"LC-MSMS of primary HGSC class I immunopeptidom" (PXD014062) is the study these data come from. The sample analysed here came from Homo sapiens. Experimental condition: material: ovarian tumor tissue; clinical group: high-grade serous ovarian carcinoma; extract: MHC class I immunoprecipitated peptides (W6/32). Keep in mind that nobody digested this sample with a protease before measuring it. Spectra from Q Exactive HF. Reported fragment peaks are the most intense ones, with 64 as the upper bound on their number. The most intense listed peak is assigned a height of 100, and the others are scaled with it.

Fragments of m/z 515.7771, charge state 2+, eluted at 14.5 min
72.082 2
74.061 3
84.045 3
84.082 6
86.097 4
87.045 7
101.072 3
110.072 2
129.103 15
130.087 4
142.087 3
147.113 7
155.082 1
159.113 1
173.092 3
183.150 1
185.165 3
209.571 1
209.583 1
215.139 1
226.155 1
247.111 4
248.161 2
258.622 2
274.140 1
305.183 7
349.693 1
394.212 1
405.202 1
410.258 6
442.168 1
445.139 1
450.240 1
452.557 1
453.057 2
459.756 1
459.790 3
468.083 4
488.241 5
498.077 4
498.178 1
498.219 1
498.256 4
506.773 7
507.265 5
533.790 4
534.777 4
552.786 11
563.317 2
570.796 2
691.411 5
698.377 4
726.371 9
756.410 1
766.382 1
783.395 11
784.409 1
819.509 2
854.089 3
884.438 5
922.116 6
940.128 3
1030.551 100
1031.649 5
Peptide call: RCQQPIGTK (95%)
PTMs: none; Calculated mass: 1029.5389 Da; Precursor mass error: +0.7 ppm; Explained intensity: 61%; Backbone bonds with an ion: 4 of 8; Protein match: Four and a half LIM domains protein 2 (FHL2, Q14192); Organism: Homo sapiens; Order taken from the database: R1-Q4, P5-I6
Fragment assignments: 147.113 y1, 248.161 y2, 305.183 y3, 258.622 b4++, 726.371 b6, 783.395 b7, 884.438 b8, 129.103 y1-H2O, 130.087 y1-NH3, 698.377 a6, 506.773 p-H2O++, 507.265 p-NH3++, 1030.551 p, 74.061 immonium T, 84.045 immonium Q-NH3, 84.082 immonium K-NH3, 86.097 immonium L/I, 101.072 immonium Q